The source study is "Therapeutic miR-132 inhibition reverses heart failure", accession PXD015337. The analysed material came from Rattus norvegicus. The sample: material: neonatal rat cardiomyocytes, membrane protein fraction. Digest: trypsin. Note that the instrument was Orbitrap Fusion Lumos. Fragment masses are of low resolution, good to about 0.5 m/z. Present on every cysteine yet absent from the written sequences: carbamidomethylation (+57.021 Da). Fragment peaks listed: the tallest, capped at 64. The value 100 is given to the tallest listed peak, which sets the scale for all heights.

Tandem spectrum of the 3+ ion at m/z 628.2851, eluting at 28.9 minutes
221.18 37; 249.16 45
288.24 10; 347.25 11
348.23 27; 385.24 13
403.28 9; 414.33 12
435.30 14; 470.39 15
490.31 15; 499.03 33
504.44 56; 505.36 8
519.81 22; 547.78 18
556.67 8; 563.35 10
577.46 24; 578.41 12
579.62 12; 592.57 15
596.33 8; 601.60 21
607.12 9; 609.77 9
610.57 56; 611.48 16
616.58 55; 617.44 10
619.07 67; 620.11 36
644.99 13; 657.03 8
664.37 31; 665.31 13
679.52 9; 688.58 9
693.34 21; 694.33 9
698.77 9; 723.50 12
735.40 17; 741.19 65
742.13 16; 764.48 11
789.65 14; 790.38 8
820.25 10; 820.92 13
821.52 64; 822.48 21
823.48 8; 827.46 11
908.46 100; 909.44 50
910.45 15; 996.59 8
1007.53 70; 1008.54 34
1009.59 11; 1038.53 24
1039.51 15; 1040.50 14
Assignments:
288.24,y2
490.31,y4
577.46,y5
664.37,y6
827.46,y7
414.33,y7++
657.03,y12++
820.92,y15++
610.57,b11++
601.60,b11-H2O++
644.99,b12-H2O++
688.58,b13-H2O++
789.65,b15-H2O++
385.24,b3-H2O or y3-H2O
403.28,y3 or b3
741.19,y14++ or b14++
578.41,y5 M+1
665.31,y6 M+1
Proposed peptide: EICPAGHGYAYSSSDIR
Confidence in the match: very strong, 99%
Competing matches: nothing close
Molecular formula: C80H119N23O28S; Theoretical neutral mass: 1881.8316 Da; Bond coverage: 7 of 16